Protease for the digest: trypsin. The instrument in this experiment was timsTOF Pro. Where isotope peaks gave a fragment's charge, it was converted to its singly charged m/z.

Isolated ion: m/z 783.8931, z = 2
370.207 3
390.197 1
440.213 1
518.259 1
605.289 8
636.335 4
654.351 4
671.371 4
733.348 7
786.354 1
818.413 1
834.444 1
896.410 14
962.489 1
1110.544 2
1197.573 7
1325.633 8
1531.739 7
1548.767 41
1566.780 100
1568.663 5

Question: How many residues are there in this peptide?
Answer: Length: 12 residues.

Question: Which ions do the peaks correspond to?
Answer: {"390.197": "y3+", "518.259": "y4+", "605.289": "y5+", "733.348": "y6+", "896.410": "y7+", "1110.544": "y8+", "1197.573": "y9+", "1325.633": "y10+", "370.207": "b3+", "671.371": "b5+", "834.444": "b6+", "962.489": "b7+", "440.213": "b4-NH3+", "654.351": "b5-NH3+", "1566.780": "prec+"}

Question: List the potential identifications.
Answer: QLQSK(hib)YQSQNEK (90%)